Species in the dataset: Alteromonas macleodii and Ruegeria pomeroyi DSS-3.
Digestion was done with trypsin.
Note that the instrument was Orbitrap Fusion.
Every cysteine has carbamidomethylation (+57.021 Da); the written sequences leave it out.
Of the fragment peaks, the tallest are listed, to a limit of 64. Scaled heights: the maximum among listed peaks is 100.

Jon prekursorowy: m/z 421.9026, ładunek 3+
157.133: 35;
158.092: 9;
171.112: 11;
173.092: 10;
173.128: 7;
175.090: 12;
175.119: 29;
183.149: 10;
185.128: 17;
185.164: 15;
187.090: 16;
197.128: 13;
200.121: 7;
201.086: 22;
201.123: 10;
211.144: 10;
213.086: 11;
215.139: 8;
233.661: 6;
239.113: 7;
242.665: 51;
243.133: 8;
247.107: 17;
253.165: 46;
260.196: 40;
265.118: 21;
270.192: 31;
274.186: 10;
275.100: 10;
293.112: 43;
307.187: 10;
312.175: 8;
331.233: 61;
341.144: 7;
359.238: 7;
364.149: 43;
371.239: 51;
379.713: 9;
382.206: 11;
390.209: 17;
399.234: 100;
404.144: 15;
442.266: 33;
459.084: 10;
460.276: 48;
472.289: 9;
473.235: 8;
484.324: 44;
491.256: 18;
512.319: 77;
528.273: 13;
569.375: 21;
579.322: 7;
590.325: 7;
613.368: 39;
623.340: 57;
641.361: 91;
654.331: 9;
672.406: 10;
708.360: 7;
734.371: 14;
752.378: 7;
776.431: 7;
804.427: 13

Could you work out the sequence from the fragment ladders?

The precursor's neutral mass is 1262.686 Da, given m/z 421.9026 and charge 3+.

Stepping through the y ions from the C-terminus, beginning from water plus a proton (19.018):
y2 260.196: +241.178 = a gap consistent with K + L/I
y3 331.233: +71.037 = A
y4 460.276: +129.043 = E
y5 623.340: +163.064 = Y
y6 752.378: +129.038 = E
Last y ion to whole peptide (MH+): 511.32 = an unassigned stretch

b ladder from the N-terminus, baseline proton = 1.007:
b2 270.192: +269.185 = a gap consistent with L/I + R
b3 399.234: +129.042 = E
b4 512.319: +113.085 = L/I
b5 641.361: +129.042 = E
b6 804.427: +163.066 = Y

Together the steps give <269.185>ELEYEA<241.178>, with each open stretch written as its mass. Leu and Ile weigh the same, so both are written L.

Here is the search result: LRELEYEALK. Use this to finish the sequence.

The gap of 269.185 is LR, calculated 269.185.
The gap of 241.178 is LK, calculated 241.179.
The peptide's calculated mass is 1262.687 Da.

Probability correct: 99%
Ions assigned: 399.234 = b3, 641.361 = b5, 512.319 = b4, 331.233 = y3, 623.340 = y5, 371.239 = a3, 460.276 = y4, 253.165 = b2-NH3, 484.324 = a4, 364.149 = internal YEA, 293.112 = internal EY, 260.196 = y2, 613.368 = a5, 157.133 = internal AL-CO, 442.266 = y4-H2O, 270.192 = b2, 201.086 = internal EA, 265.118 = internal EY-CO, 185.128 = internal AL, 734.371 = y6-H2O, 804.427 = b6, 528.273 = internal RELE, 382.206 = b3-NH3, 173.092 = internal EA-CO, 275.100 = internal EY-H2O, 215.139 = internal EL-CO, 243.133 = internal EL, 312.175 = y5^2+, 200.121 = b3^2+, 776.431 = a6, 752.378 = y6